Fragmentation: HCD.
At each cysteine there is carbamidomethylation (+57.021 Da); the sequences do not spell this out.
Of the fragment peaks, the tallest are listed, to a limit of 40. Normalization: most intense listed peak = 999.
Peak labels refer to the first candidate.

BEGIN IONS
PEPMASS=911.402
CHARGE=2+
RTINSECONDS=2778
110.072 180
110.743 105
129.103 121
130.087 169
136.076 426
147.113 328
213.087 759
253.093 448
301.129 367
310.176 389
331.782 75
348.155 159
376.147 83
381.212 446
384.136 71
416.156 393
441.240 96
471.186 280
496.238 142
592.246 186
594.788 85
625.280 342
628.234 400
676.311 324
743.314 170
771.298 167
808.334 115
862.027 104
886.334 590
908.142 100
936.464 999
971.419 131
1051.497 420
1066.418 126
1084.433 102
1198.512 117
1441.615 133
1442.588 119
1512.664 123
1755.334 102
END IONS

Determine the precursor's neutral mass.
Evaluating 2 × (m/z − 1.00728) gives 1820.789 Da.

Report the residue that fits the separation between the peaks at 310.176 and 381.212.
The gap amounts to 71.036; the matching residue is alanine (A) at residue mass 71.037.

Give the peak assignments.
y(1) +K at 147.113; y(2) +Y at 310.176; y(3) +A at 381.212; y(4) +D at 496.238; y(5) +E at 625.280; y(8) +PTI at 936.464; y(9) +D at 1051.497; y(11)^2 +YH at 676.311; b(4) at 471.186; b(7) +YHD at 886.334; b(9) +PT at 1084.433; y(1)-H2O at 129.103; y(1)-NH3 at 130.087; b(9)-H2O at 1066.418; internal PD at 213.087; internal HD at 253.093; internal YH at 301.129; internal PDY at 376.147; internal DYH at 416.156; internal PDYHD at 628.234; H immonium at 110.072; Y immonium at 136.076

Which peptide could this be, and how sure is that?
(-17.03)-QFPDYHDPTIEDAYK (prob. 0.99)